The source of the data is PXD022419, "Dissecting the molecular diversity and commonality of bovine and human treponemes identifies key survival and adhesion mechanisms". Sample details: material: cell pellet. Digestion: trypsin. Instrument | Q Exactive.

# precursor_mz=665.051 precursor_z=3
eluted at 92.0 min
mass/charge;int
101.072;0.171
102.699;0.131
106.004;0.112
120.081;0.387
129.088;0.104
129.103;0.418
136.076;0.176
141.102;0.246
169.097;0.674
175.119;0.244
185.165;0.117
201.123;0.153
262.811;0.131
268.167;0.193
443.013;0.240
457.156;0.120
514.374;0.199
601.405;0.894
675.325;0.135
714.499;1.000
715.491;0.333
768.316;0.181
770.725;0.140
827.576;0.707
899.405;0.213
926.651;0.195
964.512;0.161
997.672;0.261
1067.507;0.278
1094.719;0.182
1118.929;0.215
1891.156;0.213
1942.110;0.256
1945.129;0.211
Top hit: KNPEDDSLPAVIISILLR
P(correct): 90%
Chemical formula: C89H153N23O28
Calculated monoisotopic mass: 1992.1255 Da
Intensity explained: 61%
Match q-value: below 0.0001
Protein match: Tetratricopeptide repeat protein (FUT82_12925, A0A0B7GWV2)
Neutral mass: 1992.131 Da
Residues the ladder does not order: K1-L8
Ion assignments: internal PA-CO 141.102, internal PA 169.097, y1 175.119, internal SL 201.123, internal PAV 268.167, internal PEDD 457.156, y4 514.374, y5 601.405, y6 714.499, b7-H2O 768.316, y7 827.576, b8 899.405, y8 926.651, y9 997.672, b10 1067.507, y10 1094.719